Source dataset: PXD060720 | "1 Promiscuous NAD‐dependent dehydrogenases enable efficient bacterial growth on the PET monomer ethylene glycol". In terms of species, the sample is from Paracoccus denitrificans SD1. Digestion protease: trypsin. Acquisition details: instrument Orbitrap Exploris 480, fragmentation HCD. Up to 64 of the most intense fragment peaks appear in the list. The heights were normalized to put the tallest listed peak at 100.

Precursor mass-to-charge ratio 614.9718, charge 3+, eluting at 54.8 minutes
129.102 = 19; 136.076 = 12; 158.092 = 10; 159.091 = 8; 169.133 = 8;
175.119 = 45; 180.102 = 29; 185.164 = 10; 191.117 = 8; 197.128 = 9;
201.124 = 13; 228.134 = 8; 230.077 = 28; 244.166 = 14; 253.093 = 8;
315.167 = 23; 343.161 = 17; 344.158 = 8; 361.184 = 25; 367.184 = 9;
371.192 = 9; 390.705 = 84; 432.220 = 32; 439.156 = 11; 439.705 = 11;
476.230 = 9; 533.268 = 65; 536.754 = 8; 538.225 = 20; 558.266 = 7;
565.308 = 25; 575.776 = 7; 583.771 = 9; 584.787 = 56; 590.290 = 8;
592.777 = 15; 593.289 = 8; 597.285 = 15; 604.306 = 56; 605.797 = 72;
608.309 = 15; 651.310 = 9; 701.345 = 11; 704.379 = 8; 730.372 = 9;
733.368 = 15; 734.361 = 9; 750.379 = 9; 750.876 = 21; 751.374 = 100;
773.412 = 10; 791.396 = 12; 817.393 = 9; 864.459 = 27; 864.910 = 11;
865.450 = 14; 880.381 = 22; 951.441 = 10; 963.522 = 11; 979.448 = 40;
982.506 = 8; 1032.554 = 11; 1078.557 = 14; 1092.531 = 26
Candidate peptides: {"GGDIVGEHDVIFATAGER": "99%"}
Theoretical neutral mass: 1841.8908 Da
Precursor mass error: +1.5 ppm
Matched intensity: 50%
Backbone bonds with an ion: 13 of 17
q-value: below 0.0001
Protein: 4-hydroxy-tetrahydrodipicolinate reductase (dapB, A1B5T8)
Position in protein: 211-228
Organism: Paracoccus denitrificans
Order not fixed by the main ion series: G1-D3, G6-E7, G16-E17
Annotated peaks:
* 158.092 = y1-NH3
* 175.119 = y1
* 230.077 = b3
* 253.093 = HD internal
* 315.167 = a4
* 343.161 = b4
* 344.158 = y3-NH3
* 361.184 = y3
* 367.184 = y7-H2O++
* 432.220 = y4
* 439.156 = GEHD internal
* 533.268 = y5
* 604.306 = y6
* 608.309 = y11++
* 701.345 = y13++
* 733.368 = y7-H2O
* 750.876 = y14++
* 751.374 = y7
* 864.459 = y8
* 880.381 = b9
* 963.522 = y9
* 979.448 = b10
* 1078.557 = y10
* 1092.531 = b11